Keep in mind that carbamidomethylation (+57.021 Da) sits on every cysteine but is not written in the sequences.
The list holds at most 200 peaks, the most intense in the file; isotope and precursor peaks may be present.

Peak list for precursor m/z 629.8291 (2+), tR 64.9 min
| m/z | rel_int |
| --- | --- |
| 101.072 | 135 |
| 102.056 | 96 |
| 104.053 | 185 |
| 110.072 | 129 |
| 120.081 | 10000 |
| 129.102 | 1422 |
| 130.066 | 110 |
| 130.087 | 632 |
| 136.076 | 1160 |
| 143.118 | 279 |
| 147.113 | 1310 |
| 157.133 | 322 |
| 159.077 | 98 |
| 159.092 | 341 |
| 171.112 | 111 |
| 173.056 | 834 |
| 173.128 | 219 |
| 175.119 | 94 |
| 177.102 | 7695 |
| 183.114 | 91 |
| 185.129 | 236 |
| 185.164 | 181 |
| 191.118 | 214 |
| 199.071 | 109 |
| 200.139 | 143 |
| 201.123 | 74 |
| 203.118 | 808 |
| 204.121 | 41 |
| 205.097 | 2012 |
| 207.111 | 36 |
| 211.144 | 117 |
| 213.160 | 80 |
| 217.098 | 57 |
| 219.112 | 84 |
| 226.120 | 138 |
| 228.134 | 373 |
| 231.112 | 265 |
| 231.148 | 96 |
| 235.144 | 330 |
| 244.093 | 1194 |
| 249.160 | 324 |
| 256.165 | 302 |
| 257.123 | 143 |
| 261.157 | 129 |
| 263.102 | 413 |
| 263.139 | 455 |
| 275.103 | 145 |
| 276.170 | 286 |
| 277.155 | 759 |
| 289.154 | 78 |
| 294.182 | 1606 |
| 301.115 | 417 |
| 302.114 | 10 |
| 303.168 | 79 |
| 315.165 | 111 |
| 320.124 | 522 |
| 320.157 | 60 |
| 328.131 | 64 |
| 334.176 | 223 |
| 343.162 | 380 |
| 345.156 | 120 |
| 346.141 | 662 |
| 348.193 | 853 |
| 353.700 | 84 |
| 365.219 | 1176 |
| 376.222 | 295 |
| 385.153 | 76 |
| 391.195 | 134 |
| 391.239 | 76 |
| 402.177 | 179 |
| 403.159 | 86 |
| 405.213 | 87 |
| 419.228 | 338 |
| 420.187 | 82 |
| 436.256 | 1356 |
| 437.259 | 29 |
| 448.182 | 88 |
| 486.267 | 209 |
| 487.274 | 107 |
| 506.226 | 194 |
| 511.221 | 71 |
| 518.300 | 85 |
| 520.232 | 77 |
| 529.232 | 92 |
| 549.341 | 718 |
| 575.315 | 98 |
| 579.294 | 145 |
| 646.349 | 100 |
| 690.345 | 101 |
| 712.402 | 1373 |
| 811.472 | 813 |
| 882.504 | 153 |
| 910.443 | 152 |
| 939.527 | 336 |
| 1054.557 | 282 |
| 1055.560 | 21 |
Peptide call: GFDGAVYLAAFK 99%
Mods: none; Share of listed intensity explained: 84%; Cleavages seen: 10 of 11; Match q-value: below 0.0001
Ions assigned: {"147.113": "y1 +K", "294.182": "y2 +F", "365.219": "y3 +A", "436.256": "y4 +A", "549.341": "y5 +L", "712.402": "y6 +Y", "811.472": "y7 +V", "882.504": "y8 +A", "939.527": "y9 +G", "1054.557": "y10 +D", "205.097": "b2 +GF", "320.124": "b3 +D", "448.182": "b5 +GA", "129.102": "y1-H2O", "130.087": "y1-NH3", "276.170": "y2-H2O", "277.155": "y2-NH3", "348.193": "y3-NH3", "419.228": "y4-NH3", "302.114": "b3-H2O", "177.102": "a2", "420.187": "a5", "143.118": "int AV-CO", "157.133": "int LA-CO", "171.112": "int AV", "173.056": "int DG", "185.129": "int LA", "191.118": "int AF-CO", "219.112": "int AF", "228.134": "int GAV", "235.144": "int VY-CO", "244.093": "int DGA", "256.165": "int LAA", "263.102": "int FD", "263.139": "int VY", "334.176": "int AVY", "343.162": "int DGAV", "376.222": "int VYL", "391.195": "int GAVY", "120.081": "immonium F", "136.076": "immonium Y", "437.259": "y4 isotope", "1055.560": "y10 isotope"}

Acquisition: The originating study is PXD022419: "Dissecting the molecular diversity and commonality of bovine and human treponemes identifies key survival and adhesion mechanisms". Sample details: material: cell pellet. The peptides come from proteins digested with trypsin. MS/MS acquired on Q Exactive.